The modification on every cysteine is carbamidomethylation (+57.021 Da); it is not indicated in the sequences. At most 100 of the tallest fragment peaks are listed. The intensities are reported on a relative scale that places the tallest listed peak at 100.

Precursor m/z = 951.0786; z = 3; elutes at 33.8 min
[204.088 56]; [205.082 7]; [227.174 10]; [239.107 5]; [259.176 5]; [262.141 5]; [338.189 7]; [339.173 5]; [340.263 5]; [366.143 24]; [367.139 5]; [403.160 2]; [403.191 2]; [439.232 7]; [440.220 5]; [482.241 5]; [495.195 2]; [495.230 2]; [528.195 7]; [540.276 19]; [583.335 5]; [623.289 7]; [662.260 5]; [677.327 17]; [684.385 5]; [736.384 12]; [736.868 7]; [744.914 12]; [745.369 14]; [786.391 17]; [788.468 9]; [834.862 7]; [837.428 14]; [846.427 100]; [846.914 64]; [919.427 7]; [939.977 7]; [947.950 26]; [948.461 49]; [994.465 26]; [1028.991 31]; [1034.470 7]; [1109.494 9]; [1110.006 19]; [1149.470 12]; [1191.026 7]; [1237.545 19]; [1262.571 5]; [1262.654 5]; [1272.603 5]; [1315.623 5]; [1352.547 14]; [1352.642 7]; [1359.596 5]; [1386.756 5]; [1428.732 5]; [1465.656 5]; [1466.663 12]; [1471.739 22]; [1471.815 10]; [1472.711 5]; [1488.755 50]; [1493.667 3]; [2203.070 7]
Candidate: LLLDQDNHTTYR, glycosylated (about 1362 Da of glycan, composition uncertain)
Confidence: probable, 90%
Annotation: HexNAc oxonium 204.088 | b2 227.174 | y5++ 339.173 | b3 340.263 | HexHexNAc oxonium 366.143 | y3 439.232 | int. QDNH 495.195 | Hex2HexNAc oxonium 528.195 | y4 540.276 | b5 583.335 | y10-NH3++ 623.289 | y5 677.327 | Y1++ 846.427 | Y1+Fuc++ 919.427 | Y2++ 947.950 | Y3++ 1028.991 | y8 1034.470 | Y4++ 1110.006 | y9 1149.470 | Y5++ 1191.026 | y10 1262.571 | Y0 1488.755

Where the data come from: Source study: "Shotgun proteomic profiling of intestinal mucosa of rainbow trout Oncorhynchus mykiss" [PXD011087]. Source species: Oncorhynchus mykiss. Enzyme: trypsin. Instrument | TripleTOF 5600.